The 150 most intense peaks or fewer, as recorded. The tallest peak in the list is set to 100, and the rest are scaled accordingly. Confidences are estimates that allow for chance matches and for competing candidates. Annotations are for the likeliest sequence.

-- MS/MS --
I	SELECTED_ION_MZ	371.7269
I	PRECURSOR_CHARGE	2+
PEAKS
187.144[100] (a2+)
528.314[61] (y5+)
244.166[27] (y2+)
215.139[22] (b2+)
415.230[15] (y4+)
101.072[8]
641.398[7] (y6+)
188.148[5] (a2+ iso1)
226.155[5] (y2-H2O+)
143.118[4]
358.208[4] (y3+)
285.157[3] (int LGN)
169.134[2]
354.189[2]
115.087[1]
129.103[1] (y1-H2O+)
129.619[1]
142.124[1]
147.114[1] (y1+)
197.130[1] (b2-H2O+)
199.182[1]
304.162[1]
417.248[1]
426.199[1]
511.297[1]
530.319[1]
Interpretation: TLLGNPK
Conf.: near certain
Mods: none
Calculated monoisotopic mass: 741.4385 Da
Precursor mass error: +1.0 ppm
Intensity explained: 91%
Protein's organism: Mus musculus
Measured neutral mass: 741.439 Da
Peptide ends: one end was not made by the enzyme

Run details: Sample source (organism): Mus musculus. Conditions of this sample: material: brain. Proteolytic enzyme: trypsin. Measured on Q Exactive.